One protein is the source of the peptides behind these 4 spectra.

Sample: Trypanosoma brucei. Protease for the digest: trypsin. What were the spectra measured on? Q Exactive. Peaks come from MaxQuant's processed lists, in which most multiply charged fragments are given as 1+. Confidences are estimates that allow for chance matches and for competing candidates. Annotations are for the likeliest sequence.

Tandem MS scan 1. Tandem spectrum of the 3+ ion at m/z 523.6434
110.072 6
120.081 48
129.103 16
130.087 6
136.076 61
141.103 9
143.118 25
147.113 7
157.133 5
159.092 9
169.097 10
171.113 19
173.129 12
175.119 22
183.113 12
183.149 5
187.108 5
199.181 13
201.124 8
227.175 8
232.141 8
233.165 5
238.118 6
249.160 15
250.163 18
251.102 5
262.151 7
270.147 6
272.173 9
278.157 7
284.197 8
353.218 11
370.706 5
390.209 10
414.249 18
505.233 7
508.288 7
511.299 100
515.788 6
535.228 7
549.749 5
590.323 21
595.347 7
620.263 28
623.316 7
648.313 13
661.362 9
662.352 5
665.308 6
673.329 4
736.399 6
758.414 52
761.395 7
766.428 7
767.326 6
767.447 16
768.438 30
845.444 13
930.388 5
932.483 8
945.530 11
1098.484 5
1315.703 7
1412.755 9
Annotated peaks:
y1 175.119
y4 414.249
y5 511.299
y8 768.438
b2 227.175
b3 284.197
a2 199.181
imm(F) 120.081
Candidates:
1. LLGKFELSGIPPAAR (very high, 99%)

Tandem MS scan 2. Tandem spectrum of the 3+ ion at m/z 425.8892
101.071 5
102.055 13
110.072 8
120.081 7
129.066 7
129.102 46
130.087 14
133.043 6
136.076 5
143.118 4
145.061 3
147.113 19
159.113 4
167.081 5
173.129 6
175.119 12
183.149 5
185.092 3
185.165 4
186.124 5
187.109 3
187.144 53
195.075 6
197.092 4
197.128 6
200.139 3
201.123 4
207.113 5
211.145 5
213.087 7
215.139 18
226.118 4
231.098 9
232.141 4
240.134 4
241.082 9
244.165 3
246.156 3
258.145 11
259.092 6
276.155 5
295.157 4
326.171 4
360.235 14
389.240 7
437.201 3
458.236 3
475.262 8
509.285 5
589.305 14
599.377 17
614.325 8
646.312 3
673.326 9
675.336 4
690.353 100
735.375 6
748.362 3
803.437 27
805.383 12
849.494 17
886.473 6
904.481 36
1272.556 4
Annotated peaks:
y1 175.119
y2 232.141
y3 360.235
y4 475.262
y5 589.305
y5 2+ 295.157
y6 690.353
y7 803.437
y8 904.481
y9 2+ 509.285
b2 259.092
y4-NH3 458.236
y6-NH3 673.326
y8-H2O 886.473
b2-H2O 241.082
a1 102.055
a2 231.098
int(KG) 186.124
int(IT-CO) 187.144
int(IT-H2O) 197.128
int(IT) 215.139
Candidates:
1. EEITITNDKGR (very high, 99%)

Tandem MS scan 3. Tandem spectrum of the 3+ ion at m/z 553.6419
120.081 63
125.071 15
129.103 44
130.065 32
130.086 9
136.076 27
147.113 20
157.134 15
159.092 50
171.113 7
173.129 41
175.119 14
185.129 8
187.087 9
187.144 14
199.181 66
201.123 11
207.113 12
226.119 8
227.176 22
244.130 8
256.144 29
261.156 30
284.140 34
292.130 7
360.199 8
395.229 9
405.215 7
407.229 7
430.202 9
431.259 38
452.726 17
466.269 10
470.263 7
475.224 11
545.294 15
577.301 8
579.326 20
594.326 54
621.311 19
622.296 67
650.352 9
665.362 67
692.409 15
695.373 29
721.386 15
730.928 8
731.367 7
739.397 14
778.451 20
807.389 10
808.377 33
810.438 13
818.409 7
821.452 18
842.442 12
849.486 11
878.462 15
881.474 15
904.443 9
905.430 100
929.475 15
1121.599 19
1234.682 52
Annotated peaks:
y1 147.113
y2 261.156
y4 431.259
y5 594.326
y6 665.362
y7 778.451
y8 849.486
b2 227.176
b4 470.263
b7 739.397
b8 810.438
b9 881.474
y1-H2O 129.103
y1-NH3 130.086
y2-NH3 244.130
y5-NH3 577.301
b6-H2O 650.352
b7-H2O 721.386
a2 199.181
int(AYG) 292.130
int(IAYG) 405.215
imm(Y) 136.076
Candidates:
1. IINEPTAAAIAYGLNK (very high, 99%)

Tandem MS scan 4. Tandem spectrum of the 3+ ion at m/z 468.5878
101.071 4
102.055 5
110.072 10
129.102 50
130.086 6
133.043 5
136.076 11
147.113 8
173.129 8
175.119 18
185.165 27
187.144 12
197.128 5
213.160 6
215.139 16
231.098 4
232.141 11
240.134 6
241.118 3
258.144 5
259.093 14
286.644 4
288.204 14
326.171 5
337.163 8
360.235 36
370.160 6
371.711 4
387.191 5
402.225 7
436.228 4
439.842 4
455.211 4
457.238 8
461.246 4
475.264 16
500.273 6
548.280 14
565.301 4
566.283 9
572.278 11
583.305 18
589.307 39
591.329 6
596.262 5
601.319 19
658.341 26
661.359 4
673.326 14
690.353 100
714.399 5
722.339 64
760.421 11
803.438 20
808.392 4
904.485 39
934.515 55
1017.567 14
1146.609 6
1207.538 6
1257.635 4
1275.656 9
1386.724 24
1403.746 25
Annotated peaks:
y1 175.119
y2 232.141
y3 360.235
y4 475.264
y5 589.307
y6 690.353
y7 803.438
y7 2+ 402.225
y8 904.485
y9 1017.567
y10 1146.609
y11 1275.656
b2 258.144
b3 387.191
b4 500.273
b5 601.319
b6 714.399
y5-NH3 572.278
y5-NH3 2+ 286.644
y6-NH3 673.326
y6-NH3 2+ 337.163
y10-NH3 2+ 565.301
y11-H2O 1257.635
b2-H2O 240.134
b2-NH3 241.118
b3-NH3 370.160
b5-H2O 583.305
prec 1403.746
int(IT-CO) 187.144
int(IT-H2O) 197.128
int(IT) 215.139
int(EE-CO) 231.098
int(EE) 259.093
imm(E) 102.055
Candidates:
1. KEEITITNDKGR (very high, 99%)

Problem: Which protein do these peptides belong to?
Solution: Glucose-regulated protein 78, putative (Tb11.02.5450, Q384Q5).

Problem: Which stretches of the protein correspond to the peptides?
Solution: IINEPTAAAIAYGLNK (201-216), LLGKFELSGIPPAAR (481-495), KEEITITNDKGR (524-535), EEITITNDKGR (525-535).

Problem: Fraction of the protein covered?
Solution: Residue count: 43 covered of 653 total (7%).